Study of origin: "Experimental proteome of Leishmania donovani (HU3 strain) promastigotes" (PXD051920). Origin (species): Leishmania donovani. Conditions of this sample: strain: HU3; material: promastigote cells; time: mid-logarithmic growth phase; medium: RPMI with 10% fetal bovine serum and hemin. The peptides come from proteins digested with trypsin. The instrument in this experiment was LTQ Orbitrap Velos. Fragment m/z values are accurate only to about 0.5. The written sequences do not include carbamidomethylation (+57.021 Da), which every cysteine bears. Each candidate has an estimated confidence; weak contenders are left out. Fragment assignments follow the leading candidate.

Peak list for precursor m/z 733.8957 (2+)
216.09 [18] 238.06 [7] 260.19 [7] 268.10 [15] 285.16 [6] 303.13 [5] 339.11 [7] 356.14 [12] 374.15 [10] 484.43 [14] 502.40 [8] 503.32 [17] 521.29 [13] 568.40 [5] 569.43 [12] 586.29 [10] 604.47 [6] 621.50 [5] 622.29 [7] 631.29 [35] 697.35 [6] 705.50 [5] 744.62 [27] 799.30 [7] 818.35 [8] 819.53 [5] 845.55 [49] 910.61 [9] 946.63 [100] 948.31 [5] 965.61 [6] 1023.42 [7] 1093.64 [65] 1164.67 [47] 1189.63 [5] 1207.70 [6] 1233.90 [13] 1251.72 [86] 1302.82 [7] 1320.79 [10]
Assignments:
260.19,y2 +IK
502.40,y4 +EL
631.29,y5 +E
744.62,y6 +L
845.55,y7 +T
946.63,y8 +T
1093.64,y9 +F
1164.67,y10 +A
1251.72,y11 +S
216.09,b2 +SQ
303.13,b3 +S
374.15,b4 +A
521.29,b5 +F
622.29,b6 +T
965.61,b9 +TLE
1207.70,b11 +EL
1320.79,b12 +I
484.43,y4-H2O
285.16,b3-H2O
356.14,b4-H2O
503.32,b5-H2O
705.50,b7-H2O
818.35,b8-H2O
948.31,b9-NH3
1189.63,b11-H2O
1302.82,b12-H2O
Proposed peptide: SQSAFTTLEELIK, probability 99%
Chemical formula: C65H107N15O23
Monoisotopic mass: 1465.7664 Da
Share of listed intensity explained: 83%
Cleavages seen: 10 of 12
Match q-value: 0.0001
Source protein: riboflavin kinase (CGC20_15130, A0A3S7X9I7)
Location: 121-133
Precursor neutral mass: 1465.777 Da